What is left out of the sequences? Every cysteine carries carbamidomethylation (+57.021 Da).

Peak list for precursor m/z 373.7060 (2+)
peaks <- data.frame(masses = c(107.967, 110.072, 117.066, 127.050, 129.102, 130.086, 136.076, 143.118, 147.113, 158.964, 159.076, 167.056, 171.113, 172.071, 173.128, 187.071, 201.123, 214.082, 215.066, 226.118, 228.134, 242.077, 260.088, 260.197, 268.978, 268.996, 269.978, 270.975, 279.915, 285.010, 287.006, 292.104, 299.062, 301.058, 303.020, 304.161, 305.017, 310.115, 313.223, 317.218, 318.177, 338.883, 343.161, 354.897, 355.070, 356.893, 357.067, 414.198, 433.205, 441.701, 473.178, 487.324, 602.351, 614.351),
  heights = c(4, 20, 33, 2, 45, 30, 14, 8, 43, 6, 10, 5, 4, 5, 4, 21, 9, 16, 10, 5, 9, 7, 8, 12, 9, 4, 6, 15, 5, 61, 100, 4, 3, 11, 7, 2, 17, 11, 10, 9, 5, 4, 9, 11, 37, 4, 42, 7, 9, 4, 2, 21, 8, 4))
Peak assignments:
y1: 147.113
y2: 260.197
y3: 317.218
y5: 487.324
y6: 602.351
b3: 260.088
y1-H2O: 129.102
y1-NH3: 130.086
b2-H2O: 127.050
b3-H2O: 242.077
a2: 117.066
int VAG: 228.134
int DVAG: 343.161
Ranked matches: {"GSDVAGIK": 0.98}
Modified residues: none; Calculated mass: 745.3970 Da

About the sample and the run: Organism: Rattus norvegicus. The sample: method: nanoLC-MS/MS, data-dependent acquisition, label-free. Proteins were subjected to digestion with trypsin.